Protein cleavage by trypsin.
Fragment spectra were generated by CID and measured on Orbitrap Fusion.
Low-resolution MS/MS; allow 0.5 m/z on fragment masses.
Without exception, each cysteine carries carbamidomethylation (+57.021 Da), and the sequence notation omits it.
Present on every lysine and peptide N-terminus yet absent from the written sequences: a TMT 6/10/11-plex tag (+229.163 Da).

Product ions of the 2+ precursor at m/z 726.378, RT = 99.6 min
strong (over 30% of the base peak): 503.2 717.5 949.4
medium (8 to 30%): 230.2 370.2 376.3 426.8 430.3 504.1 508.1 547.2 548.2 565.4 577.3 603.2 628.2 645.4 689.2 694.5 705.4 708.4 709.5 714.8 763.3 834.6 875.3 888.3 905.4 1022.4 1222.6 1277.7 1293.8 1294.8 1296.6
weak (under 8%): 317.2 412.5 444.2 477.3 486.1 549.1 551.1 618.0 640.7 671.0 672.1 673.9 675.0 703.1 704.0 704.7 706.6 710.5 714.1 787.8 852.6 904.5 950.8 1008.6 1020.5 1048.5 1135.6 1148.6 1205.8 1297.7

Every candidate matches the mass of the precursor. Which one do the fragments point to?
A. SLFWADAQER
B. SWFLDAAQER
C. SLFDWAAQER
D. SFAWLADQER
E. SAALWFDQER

A (SLFWADAQER).

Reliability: firm, 99%
Fragment ions:
m/z 949.4: b(6)+
m/z 503.2: y(4)+
m/z 717.5: p-H2O++
m/z 577.3: b(3)+
m/z 875.3: y(7)+
m/z 1277.7: b(9)+
m/z 1022.4: y(8)+
m/z 430.3: b(2)+
m/z 763.3: b(4)+
m/z 504.1: y(4)+ 13C
m/z 689.2: y(6)+
m/z 1135.6: y(9)+
m/z 1020.5: b(7)+
m/z 317.2: b(1)+
m/z 1148.6: b(8)+
m/z 486.1: y(4)-NH3+